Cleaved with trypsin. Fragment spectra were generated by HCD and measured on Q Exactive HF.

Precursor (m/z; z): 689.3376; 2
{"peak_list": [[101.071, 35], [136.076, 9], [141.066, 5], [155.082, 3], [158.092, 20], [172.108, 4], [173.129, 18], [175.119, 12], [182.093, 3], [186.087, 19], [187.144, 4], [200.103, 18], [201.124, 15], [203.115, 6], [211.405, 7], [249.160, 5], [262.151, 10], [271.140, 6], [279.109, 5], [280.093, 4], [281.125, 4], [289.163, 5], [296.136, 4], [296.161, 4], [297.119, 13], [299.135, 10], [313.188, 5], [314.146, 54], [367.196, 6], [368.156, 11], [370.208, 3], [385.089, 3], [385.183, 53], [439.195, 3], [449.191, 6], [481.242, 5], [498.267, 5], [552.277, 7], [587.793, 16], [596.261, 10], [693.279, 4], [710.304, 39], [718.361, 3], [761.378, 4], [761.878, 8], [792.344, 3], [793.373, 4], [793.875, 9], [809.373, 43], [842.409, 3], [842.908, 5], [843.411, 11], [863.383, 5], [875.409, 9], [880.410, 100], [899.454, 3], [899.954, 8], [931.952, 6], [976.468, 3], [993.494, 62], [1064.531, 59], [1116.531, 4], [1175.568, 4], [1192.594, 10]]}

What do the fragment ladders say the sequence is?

With a charge of 2+, the precursor at m/z 689.3376 amounts to 1376.661 Da as a neutral molecule.

y series, C-terminal residue first, counted from water plus a proton (19.018):
y1 175.119: +156.101 = R
y2 289.163: +114.044 = N
y3 449.191: +160.028 = C(+57.02)
y4 596.261: +147.070 = F
y5 710.304: +114.043 = N
y6 809.373: +99.069 = V
y7 880.410: +71.037 = A
y8 993.494: +113.084 = L/I
y9 1064.531: +71.037 = A
y10 1192.594: +128.063 = Q
Beyond the last y ion, up to the whole peptide (MH+): 185.07 = a gap that fits A + N, or G + Q (order open)

Series: b; read from: N-terminus; start: a proton (1.007):
b2 186.087: +185.080 = a gap that fits A + N, or G + Q (order open)
b3 314.146: +128.059 = Q
b4 385.183: +71.037 = A
b5 498.267: +113.084 = L/I

Result: <185.080>QALAVNFC[Carbamidomethyl]NR, incomplete where a mass is shown. I and L are not distinguished.

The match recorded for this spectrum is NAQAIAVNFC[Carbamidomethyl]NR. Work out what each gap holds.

NA weighs 185.080, for the gap of 185.080.
Calculated mass 1376.662 Da; observed 1376.661 Da.

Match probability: 99%
What each peak is: 101.07 is immonium Q, 158.09 is a2, 172.11 is AQ-CO internal, 175.12 is y1, 186.09 is b2, 200.10 is AQ internal, 271.14 is AQA internal, 289.16 is y2, 296.14 is b3-H2O, 297.12 is b3-NH3, 313.19 is QAI internal, 314.15 is b3, 368.16 is b4-NH3, 385.18 is b4, 449.19 is y3, 481.24 is b5-NH3, 498.27 is b5, 552.28 is b6-NH3, 596.26 is y4, 693.28 is y5-NH3, 710.30 is y5, 792.34 is y6-NH3, 809.37 is y6, 863.38 is y7-NH3, 880.41 is y7, 976.47 is y8-NH3, 993.49 is y8, 1064.53 is y9, 1175.57 is y10-NH3, 1192.59 is y10